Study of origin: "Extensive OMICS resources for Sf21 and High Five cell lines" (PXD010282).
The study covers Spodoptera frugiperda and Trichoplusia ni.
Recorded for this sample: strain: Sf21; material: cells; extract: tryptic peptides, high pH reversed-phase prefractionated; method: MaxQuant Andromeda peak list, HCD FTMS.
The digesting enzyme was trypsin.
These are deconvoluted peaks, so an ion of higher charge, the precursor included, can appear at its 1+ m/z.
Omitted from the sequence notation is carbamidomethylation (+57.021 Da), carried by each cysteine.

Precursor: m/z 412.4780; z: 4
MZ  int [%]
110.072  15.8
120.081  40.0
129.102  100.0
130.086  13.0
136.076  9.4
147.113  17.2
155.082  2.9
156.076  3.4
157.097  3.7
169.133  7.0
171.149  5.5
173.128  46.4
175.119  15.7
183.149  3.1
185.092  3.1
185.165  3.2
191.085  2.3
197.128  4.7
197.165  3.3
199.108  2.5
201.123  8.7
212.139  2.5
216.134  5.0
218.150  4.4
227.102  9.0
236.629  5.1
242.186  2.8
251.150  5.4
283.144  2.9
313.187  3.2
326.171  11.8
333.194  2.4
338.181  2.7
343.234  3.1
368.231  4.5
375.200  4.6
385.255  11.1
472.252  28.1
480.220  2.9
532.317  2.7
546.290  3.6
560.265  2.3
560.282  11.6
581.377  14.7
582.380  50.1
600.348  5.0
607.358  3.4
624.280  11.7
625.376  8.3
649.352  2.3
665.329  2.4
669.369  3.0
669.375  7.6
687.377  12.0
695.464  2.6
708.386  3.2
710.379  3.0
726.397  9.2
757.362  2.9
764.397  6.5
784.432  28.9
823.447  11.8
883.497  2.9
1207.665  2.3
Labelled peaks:
175.119,y1 +R
375.200,y3 +AE
472.252,y4 +P
236.629,y4(2+)
600.348,y5 +K
687.377,y6 +S
784.432,y7 +P
883.497,y8 +V
665.329,b5
764.397,b6 +V
669.369,y6-H2O
283.144,a2
313.187,int PSK
326.171,int PEV
120.081,immonium F
136.076,immonium Y
Potential peptides:
1) FYKPEVVPSKPAER (0.99)
Precursor mass error: +0.1 ppm | Intensity explained: 29% | Cleavages seen: 8 of 13 | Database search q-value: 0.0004